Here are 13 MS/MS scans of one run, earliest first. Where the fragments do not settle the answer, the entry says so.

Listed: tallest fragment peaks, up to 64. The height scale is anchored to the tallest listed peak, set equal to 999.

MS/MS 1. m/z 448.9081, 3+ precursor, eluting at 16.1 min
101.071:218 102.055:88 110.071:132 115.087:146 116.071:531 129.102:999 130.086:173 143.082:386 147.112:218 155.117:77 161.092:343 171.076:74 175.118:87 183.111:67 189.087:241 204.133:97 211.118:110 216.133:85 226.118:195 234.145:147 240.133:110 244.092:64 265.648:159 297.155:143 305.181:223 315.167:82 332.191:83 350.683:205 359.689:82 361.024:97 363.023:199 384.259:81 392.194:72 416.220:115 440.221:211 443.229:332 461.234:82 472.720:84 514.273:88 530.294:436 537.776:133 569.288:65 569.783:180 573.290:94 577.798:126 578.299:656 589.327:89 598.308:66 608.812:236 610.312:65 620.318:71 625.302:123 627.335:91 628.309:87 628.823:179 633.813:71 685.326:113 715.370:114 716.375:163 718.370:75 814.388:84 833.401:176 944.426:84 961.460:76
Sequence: KAALQDEKEQK[Carbamidomethyl]
How sure: 30%
Competing matches: KAALQDEKE[Carbamidomethyl]QK [5%]
Marked peaks (top candidate): p-NH3+++ = 443.229 | y10++ = 608.812 | Q immonium = 101.071 | y5-H2O++ = 350.683 | y6 = 833.401 | y8++ = 537.776 | y1 = 204.133 | y9++ = 573.290 | y4 = 589.327 | E immonium = 102.055 | y7-NH3++ = 472.720 | y7-NH3 = 944.426 | y2 = 332.191 | y3 = 461.234 | y2-NH3 = 315.167 | y5++ = 359.689 | b4 = 384.259 | y7 = 961.460 | y5 = 718.370 | b2-NH3 = 183.111 | b6-NH3 = 610.312

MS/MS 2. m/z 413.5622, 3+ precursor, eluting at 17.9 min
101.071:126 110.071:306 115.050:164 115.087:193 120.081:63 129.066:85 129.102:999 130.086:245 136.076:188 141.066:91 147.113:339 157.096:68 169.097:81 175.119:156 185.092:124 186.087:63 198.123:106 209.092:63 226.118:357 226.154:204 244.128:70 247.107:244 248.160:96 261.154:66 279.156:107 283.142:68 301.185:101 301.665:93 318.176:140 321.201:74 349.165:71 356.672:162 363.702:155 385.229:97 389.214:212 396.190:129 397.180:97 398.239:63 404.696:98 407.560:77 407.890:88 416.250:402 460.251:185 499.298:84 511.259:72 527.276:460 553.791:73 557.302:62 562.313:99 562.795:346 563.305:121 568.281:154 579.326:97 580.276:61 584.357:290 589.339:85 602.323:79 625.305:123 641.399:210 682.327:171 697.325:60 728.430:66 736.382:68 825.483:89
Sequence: PQTSPSPKPATK
How sure: 99%
Marked peaks: y1-H2O = 129.102 | y4 = 416.250 | b2 = 226.118 | y11-NH3++ = 562.795 | y1 = 147.113 | y1-NH3 = 130.086 | y6 = 641.399 | b4-H2O = 396.190 | Q immonium = 101.071 | a2 = 198.123 | y3-H2O = 301.185 | y11-H2O++ = 562.313 | y2 = 248.160 | y8 = 825.483 | p-NH3+++ = 407.890 | p-H2O+++ = 407.560 | y6++ = 321.201 | y7 = 728.430 | y4-H2O = 398.239 | b2-NH3 = 209.092 | b6-H2O = 580.276

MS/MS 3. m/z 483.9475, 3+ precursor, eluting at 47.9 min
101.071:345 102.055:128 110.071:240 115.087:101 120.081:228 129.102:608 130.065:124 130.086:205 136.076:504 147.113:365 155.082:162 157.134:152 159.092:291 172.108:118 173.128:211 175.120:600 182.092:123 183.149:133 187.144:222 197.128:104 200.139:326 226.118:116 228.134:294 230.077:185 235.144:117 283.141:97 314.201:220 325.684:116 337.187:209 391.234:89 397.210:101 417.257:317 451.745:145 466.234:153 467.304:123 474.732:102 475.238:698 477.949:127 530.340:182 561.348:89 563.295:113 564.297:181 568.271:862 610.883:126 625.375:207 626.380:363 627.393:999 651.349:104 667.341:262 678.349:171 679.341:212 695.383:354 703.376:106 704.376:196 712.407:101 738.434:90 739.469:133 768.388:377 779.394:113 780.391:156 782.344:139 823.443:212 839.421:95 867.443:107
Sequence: DNVRPLQPLGK[Carbamidomethyl]R
How sure: 75%
Marked peaks: y5 = 627.393 | y1 = 175.120 | b6 = 695.383 | Q immonium = 101.071 | y3 = 417.257 | y5++ = 314.201 | b7 = 823.443 | b2 = 230.077 | y4 = 530.340 | b8-H2O++ = 451.745 | y10++ = 610.883 | y2-NH3++ = 172.108 | b5-NH3++ = 283.141 | y9++ = 561.348

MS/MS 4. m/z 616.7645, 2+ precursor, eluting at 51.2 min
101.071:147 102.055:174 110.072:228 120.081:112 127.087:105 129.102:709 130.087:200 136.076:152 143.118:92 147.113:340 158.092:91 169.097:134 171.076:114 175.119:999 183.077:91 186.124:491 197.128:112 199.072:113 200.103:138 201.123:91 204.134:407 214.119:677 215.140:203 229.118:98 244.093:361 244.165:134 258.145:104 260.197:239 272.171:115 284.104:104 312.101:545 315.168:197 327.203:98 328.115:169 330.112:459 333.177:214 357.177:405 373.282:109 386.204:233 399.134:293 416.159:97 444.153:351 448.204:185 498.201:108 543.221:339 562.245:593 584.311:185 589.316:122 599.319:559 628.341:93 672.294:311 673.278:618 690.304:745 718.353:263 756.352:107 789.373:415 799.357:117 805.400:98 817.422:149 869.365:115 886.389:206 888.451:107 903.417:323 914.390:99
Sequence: C[Pyro-carbamidomethyl]SVNVQNDEGK
How sure: 70%
Marked peaks: y6 = 690.304 | y1-H2O = 129.102 | int(VN) = 214.119 | y6-NH3 = 673.278 | y5 = 562.245 | b3-H2O = 312.101 | y2-H2O = 186.124 | b3 = 330.112 | y7 = 789.373 | y2 = 204.134 | b4 = 444.153 | y1 = 147.113 | b5 = 543.221 | y8 = 903.417 | y6-H2O = 672.294 | y3 = 333.177 | y8-NH3 = 886.389 | y1-NH3 = 130.087 | y3-H2O = 315.168 | y4 = 448.204 | E immonium = 102.055 | Q immonium = 101.071 | a4 = 416.159

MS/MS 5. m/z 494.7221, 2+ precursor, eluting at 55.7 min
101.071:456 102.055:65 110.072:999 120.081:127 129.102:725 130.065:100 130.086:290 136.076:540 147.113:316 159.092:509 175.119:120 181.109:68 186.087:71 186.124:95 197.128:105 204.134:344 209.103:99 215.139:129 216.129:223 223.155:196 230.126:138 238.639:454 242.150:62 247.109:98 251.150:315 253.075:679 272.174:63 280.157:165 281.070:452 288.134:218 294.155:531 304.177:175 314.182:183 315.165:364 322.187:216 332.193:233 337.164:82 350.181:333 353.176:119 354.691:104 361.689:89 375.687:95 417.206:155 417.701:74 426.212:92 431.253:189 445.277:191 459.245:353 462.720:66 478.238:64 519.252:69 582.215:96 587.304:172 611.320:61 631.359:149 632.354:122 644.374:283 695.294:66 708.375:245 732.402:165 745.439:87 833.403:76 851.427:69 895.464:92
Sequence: C[Pyro-carbamidomethyl]HPGFIM[Oxidation]K
How sure: 70%
Marked peaks: H immonium = 110.072 | y1-H2O = 129.102 | a2 = 253.075 | b2 = 281.070 | y1 = 147.113 | y1-NH3 = 130.086 | y6-CH4SO = 644.374 | y6 = 708.375 | F immonium = 120.081 | y6++ = 354.691 | b5 = 582.215 | b6 = 695.294 | p-CH4SO++ = 462.720 | y5 = 611.320

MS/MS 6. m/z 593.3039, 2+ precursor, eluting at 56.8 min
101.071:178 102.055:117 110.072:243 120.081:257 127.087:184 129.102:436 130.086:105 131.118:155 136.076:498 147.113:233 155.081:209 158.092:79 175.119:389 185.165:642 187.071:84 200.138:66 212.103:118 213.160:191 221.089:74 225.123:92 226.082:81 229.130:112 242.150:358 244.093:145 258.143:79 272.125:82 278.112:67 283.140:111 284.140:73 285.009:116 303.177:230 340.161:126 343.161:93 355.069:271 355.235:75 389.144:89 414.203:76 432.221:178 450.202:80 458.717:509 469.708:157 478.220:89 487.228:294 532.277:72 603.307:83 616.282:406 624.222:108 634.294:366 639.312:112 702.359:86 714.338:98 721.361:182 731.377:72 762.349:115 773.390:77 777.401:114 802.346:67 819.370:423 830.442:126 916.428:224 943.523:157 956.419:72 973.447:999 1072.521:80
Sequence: LVGPGQW[Oxidation]EGAR
How sure: 90%
Marked peaks: y9 = 973.447 | a2 = 185.165 | y8++ = 458.717 | y7 = 819.370 | y5-H2O = 616.282 | y1 = 175.119 | y5 = 634.294 | y9++ = 487.228 | y3 = 303.177 | y8 = 916.428 | int(GP) = 155.081 | b2 = 213.160 | int(GP-CO) = 127.087 | y4 = 432.221 | Q immonium = 101.071 | int(GPGQ) = 340.161 | int(GPG) = 212.103 | E immonium = 102.055 | y6 = 762.349 | y2-NH3 = 229.130 | int(PGQ) = 283.140 | y9-H2O++ = 478.220 | int(W[Oxidation]EG) = 389.144 | int(EG) = 187.071 | y10 = 1072.521 | y8-NH3++ = 450.202 | y1-NH3 = 158.092 | y9-NH3 = 956.419 | y7-NH3 = 802.346

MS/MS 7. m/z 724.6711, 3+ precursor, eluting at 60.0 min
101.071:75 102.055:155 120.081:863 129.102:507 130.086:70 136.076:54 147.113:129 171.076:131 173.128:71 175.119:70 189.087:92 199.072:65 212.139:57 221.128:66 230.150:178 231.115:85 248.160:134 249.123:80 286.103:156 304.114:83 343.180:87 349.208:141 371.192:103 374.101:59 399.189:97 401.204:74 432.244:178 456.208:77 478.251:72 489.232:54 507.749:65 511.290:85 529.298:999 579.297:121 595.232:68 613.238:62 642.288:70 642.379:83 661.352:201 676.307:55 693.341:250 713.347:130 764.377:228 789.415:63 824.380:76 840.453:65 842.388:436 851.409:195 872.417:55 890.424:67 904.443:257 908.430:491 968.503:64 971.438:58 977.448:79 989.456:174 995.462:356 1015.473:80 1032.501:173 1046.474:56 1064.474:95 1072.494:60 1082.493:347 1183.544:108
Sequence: TKSEN[Ammonia-loss]GLEFTSSGSANTETTK
How sure: 70%
Marked peaks: F immonium = 120.081 | y1-H2O = 129.102 | y9 = 908.430 | b8 = 842.388 | y10 = 995.462 | y11 = 1082.493 | y6 = 693.341 | y7 = 764.377 | y8 = 851.409 | b2 = 230.150 | b9 = 989.456 | E immonium = 102.055 | y3 = 349.208 | y2 = 248.160 | int(TS-H2O) = 171.076 | b7 = 713.347 | y1 = 147.113 | y5 = 579.297 | y12 = 1183.544 | int(TS) = 189.087 | y4-NH3++ = 231.115 | int(FT) = 249.123 | y10-H2O = 977.448 | b8-H2O = 824.380 | y4 = 478.251 | y1-NH3 = 130.086 | y9-H2O = 890.424 | int(FT-CO) = 221.128 | b10-H2O = 1072.494 | b9-H2O = 971.438 | b2-H2O = 212.139 | y10-H2O++ = 489.232

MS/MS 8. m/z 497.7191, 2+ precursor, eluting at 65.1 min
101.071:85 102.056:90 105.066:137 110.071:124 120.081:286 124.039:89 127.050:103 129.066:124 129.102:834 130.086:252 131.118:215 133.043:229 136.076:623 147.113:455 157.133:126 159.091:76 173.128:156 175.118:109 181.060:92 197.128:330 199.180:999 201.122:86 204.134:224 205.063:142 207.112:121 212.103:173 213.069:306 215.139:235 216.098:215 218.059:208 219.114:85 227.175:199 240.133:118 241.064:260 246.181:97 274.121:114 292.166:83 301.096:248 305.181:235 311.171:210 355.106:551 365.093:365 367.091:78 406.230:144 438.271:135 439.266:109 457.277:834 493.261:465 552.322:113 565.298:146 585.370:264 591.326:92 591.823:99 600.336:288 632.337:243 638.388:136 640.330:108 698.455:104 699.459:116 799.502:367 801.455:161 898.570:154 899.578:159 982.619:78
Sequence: C[Pyro-carbamidomethyl]PNFSTTGK
How sure: 75%
Marked peaks: y1-H2O = 129.102 | b3 = 355.106 | y5 = 493.261 | y1 = 147.113 | a2 = 213.069 | F immonium = 120.081 | b2 = 241.064 | y1-NH3 = 130.086 | y3 = 305.181 | y2 = 204.134 | y4 = 406.230 | y6 = 640.330

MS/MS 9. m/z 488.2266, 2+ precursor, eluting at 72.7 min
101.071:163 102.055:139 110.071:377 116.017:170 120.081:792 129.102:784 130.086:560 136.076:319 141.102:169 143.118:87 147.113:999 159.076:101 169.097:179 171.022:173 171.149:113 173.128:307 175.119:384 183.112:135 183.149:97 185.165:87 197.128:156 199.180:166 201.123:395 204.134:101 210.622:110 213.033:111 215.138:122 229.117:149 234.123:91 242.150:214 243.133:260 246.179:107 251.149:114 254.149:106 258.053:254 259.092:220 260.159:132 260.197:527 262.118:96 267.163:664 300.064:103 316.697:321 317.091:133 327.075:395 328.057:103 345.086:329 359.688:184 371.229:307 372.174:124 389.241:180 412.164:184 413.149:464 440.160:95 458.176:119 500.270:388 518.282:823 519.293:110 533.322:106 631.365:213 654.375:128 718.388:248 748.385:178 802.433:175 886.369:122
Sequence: C[Carbamidomethyl]N[Ammonia-loss]SLEEIK
How sure: 75%
Marked peaks: y1 = 147.113 | y4 = 518.282 | y1-H2O = 129.102 | y1-NH3 = 130.086 | y2 = 260.197 | b3-H2O = 327.075 | y4-H2O = 500.270 | b3 = 345.086 | y3-H2O = 371.229 | b2 = 258.053 | y5 = 631.365 | y3 = 389.241 | E immonium = 102.055 | a3 = 317.091 | int(LEE) = 372.174 | b3-NH3 = 328.057 | b4-H2O = 440.160

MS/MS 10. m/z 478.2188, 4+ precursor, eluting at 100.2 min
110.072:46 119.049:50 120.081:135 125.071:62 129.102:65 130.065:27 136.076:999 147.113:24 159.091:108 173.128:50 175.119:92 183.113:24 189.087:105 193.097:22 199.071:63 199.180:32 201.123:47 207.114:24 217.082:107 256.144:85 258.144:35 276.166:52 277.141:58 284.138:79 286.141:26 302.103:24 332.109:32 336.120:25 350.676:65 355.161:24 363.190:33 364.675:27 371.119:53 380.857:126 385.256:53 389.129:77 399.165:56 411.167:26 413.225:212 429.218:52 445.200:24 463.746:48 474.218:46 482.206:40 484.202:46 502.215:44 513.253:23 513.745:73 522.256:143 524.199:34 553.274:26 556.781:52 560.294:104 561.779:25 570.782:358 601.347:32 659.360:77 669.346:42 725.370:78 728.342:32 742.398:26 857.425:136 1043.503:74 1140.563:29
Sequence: ISEDGYPWD[Carbamidomethyl]MVFHTR
How sure: 30%
Competing matches: ISEDGYPWDM[Carbamidomethyl]VFHTR [20%]; ISED[Carbamidomethyl]GYPWDMVFHTR [5%]; ISE[Carbamidomethyl]DGYPWDMVFHTR [5%]
Marked peaks (top candidate): Y immonium = 136.076 | y3 = 413.225 | F immonium = 120.081 | W immonium = 159.091 | int(SE) = 217.082 | int(SE-CO) = 189.087 | y4 = 560.294 | y1 = 175.119 | int(PW-CO) = 256.144 | int(PW) = 284.138 | int(SEDG) = 389.129 | y5 = 659.360 | int(SE-H2O) = 199.071 | y2 = 276.166 | a2 = 173.128 | b2 = 201.123 | a5 = 474.218 | b5-H2O = 484.202 | H immonium = 110.072 | b5 = 502.215 | int(SED) = 332.109 | int(DGY) = 336.120 | y3++ = 207.114 | b2-H2O = 183.113

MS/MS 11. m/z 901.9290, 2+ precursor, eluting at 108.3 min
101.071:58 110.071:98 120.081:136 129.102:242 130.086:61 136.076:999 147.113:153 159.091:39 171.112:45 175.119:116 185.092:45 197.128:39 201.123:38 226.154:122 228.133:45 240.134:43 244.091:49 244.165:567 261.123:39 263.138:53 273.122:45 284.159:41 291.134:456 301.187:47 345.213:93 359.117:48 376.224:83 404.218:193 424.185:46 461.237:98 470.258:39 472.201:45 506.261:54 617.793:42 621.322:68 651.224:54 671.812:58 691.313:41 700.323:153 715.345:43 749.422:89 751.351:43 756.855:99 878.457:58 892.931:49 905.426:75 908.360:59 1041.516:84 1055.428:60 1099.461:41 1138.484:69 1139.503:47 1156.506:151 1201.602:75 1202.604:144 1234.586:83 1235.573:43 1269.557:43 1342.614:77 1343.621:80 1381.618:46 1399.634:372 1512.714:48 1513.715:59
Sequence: [Formyl]-VYIGGEDYEKEFTPK
How sure: 85%
Marked peaks: Y immonium = 136.076 | y2 = 244.165 | b2 = 291.134 | y12 = 1399.634 | y1-H2O = 129.102 | b3 = 404.218 | y1 = 147.113 | y12++ = 700.323 | F immonium = 120.081 | y2-H2O = 226.154 | y13++ = 756.855 | b4 = 461.237 | y3 = 345.213 | y6 = 749.422 | y8 = 1041.516 | a3 = 376.224 | y11 isotope = 1343.621 | y11 = 1342.614 | y5 = 621.322 | y1-NH3 = 130.086 | y13 isotope = 1513.715 | y11++ = 671.812 | y7 = 878.457 | int(KEFT) = 506.261 | a2 = 263.138 | p-H2O++ = 892.931 | int(GGE) = 244.091 | y13 = 1512.714 | int(GGED) = 359.117 | y12-H2O = 1381.618 | int(IGG) = 228.133 | int(IG) = 171.112 | b2-H2O = 273.122 | y12-H2O++ = 691.313

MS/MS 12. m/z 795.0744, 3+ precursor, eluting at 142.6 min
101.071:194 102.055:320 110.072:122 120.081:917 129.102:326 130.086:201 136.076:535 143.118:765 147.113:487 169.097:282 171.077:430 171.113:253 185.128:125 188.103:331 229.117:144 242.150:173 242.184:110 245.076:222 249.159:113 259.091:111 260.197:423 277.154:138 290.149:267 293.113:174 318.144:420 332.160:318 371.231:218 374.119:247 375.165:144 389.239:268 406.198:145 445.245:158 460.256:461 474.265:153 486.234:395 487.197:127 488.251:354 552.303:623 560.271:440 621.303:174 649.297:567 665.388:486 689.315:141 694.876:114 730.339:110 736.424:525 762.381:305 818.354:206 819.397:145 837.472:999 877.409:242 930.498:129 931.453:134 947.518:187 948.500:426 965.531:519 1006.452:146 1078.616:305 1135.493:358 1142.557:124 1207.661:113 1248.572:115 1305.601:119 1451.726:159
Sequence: GLP[Oxidation]GFPAYLDEELQTALYEIK
How sure: 70%
Marked peaks: y7 = 837.472 | F immonium = 120.081 | a2 = 143.118 | y4 = 552.303 | int(P[Oxidation]GFPAY) = 649.297 | Y immonium = 136.076 | y6 = 736.424 | y8 = 965.531 | y1 = 147.113 | y5 = 665.388 | a5 = 460.256 | int(PAYLD) = 560.271 | int(P[Oxidation]G) = 171.077 | y2 = 260.197 | int(P[Oxidation]GF) = 318.144 | int(P[Oxidation]GFPA) = 486.234 | b5 = 488.251 | y1-H2O = 129.102 | E immonium = 102.055 | int(PAY) = 332.160 | y9 = 1078.616 | int(PA) = 169.097 | y3 = 389.239 | b2 = 171.113 | int(DEE) = 374.119 | int(DE) = 245.076 | y3-H2O = 371.231 | y1-NH3 = 130.086 | Q immonium = 101.071 | y8-H2O = 947.518 | int(YE) = 293.113 | int(LQ) = 242.150 | y12 = 1451.726 | int(PAYL) = 445.245 | y8-H2O++ = 474.265 | int(LYE) = 406.198 | b8 = 819.397 | int(LD) = 229.117 | int(PAYLDE) = 689.315 | int(YL) = 277.154 | int(AL) = 185.128 | b12 = 1305.601 | int(YL-CO) = 249.159 | y10 = 1207.661 | int(EE) = 259.091 | y2-H2O = 242.184

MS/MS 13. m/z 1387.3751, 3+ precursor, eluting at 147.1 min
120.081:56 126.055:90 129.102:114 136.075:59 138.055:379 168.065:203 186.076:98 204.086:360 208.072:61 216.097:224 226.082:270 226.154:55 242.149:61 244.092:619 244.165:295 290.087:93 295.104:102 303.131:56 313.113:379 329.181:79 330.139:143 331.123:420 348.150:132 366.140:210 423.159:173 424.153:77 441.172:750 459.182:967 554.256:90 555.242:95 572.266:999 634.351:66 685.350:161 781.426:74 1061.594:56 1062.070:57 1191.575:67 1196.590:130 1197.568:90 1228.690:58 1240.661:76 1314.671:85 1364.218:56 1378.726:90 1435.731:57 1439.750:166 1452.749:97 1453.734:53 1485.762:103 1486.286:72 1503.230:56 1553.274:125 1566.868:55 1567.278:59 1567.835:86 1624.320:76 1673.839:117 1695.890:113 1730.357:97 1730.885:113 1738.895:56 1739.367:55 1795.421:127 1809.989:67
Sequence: [Formyl]-SQSQILQTNYVDYLDELALEIGAKPDFVSLFFKDPK
How sure: 40%
Marked peaks: b5 = 572.266 | b4 = 459.182 | b4-H2O = 441.172 | b2 = 244.092 | b3 = 331.123 | b3-H2O = 313.113 | y2 = 244.165 | b2-H2O = 226.082 | a2 = 216.097 | y12 = 1439.750 | b6 = 685.350 | y1-H2O = 129.102 | y15 = 1695.890 | b5-NH3 = 555.242 | b5-H2O = 554.256 | y13 = 1567.835 | int(SQI) = 329.181 | y6 = 781.426 | b10 = 1191.575 | y5 = 634.351 | int(QI) = 242.149 | Y immonium = 136.075 | y25++ = 1435.731 | y19++ = 1061.594 | F immonium = 120.081 | a3 = 303.131 | y2-H2O = 226.154

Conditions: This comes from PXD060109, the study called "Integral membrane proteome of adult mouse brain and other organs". This one is from Mus musculus. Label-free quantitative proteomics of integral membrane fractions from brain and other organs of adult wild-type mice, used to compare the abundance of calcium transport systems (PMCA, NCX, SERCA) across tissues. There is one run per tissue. The sample: genotype: wild type; material: lung; extract: integral membrane fraction (carbonate-extracted); time: adult. The protease here was trypsin.